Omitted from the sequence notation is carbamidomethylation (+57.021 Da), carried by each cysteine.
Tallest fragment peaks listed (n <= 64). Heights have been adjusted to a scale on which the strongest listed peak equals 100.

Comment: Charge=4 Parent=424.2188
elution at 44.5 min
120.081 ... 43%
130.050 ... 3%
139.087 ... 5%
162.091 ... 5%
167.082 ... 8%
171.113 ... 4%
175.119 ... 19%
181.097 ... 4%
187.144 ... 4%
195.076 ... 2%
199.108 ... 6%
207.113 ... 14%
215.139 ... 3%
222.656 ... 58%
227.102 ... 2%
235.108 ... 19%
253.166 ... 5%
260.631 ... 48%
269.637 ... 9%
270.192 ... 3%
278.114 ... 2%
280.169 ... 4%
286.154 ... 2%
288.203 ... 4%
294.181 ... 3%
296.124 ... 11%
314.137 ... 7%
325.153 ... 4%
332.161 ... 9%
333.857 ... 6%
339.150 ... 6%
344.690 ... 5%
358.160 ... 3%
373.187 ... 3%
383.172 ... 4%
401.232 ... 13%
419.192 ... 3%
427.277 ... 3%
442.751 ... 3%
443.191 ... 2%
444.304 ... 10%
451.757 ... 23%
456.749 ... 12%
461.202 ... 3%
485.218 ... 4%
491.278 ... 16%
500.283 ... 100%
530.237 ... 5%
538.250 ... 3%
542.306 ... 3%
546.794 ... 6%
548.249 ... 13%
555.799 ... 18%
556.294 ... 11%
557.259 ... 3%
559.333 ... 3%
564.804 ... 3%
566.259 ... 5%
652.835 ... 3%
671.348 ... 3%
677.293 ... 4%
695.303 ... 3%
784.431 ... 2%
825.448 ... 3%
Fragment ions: 120.081 imm F | 171.113 internal-PT-CO | 175.119 y1 | 181.097 internal-PT-H2O | 187.144 internal-TL-CO | 199.108 internal-PT | 207.113 a2 | 215.139 internal-TL | 222.656 y3++ | 227.102 internal-PE | 235.108 b2 | 270.192 internal-IR | 280.169 y4++ | 296.124 internal-SPE-H2O | 314.137 internal-SPE | 332.161 internal-FSP | 333.857 y8+++ | 344.690 y5++ | 358.160 internal-LED | 401.232 y6++ | 419.192 internal-SFSP | 427.277 y3-NH3 | 442.751 y7-H2O++ | 444.304 y3 | 451.757 y7++ | 461.202 internal-FSPE | 491.278 y8-H2O++ | 500.283 y8++ | 542.306 y4-NH3 | 548.249 b5-H2O | 555.799 y9-H2O++ | 556.294 y9-NH3++ | 559.333 y4 | 564.804 y9++ | 566.259 b5 | 671.348 y5-NH3 | 677.293 b6-H2O | 695.303 b6 | 784.431 y6-NH3
Peptide: FSFSPEPTLEDIRR [99%]
Modifications: none
Theoretical neutral mass: 1692.8471 Da
Mass error: -0.6 ppm
Backbone bonds with an ion: 9 of 13
From protein: dCTP pyrophosphatase 1 (DCTPP1, Q9H773)
Residues: 23-36

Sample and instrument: The biological material was derived from Homo sapiens. The protease used was trypsin. Ion dissociation was performed by HCD.